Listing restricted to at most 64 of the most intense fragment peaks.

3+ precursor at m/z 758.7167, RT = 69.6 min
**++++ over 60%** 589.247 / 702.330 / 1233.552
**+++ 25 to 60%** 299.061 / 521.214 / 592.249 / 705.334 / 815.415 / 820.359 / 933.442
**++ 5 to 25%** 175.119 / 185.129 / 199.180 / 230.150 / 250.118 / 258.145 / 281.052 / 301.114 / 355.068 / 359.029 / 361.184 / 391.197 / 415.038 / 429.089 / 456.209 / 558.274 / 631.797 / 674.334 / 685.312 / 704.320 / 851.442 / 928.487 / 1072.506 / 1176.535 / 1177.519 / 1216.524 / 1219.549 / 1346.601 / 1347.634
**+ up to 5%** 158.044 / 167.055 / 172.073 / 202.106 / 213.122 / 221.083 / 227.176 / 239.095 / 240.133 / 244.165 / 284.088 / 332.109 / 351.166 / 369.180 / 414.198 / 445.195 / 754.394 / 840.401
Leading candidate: [Carbamidomethyl]-VTSEDLILIGNELDLAC[Carbamidomethyl]GER - 0.75
Marked peaks:
ion	m/z
internal-GN	172.073
y1	175.119
internal-LA	185.129
internal-LI-CO	199.180
internal-LI	227.176
a2	230.150
b2-H2O	240.133
b2	258.145
internal-GNE	301.114
internal-SED	332.109
y3	361.184
internal-IGNE	414.198
internal-SEDL	445.195
b4-H2O	456.209
y4	521.214
b5	589.247
y5	592.249
a6	674.334
b6	702.330
y6	705.334
b7	815.415
y7	820.359
y8	933.442
y10	1176.535
y11-NH3	1216.524
y11	1233.552

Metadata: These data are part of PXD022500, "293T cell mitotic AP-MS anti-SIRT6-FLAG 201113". Taxon: Homo sapiens. Digestion of the proteins employed trypsin. The instrument in this experiment was Q Exactive HF; ions were fragmented by HCD.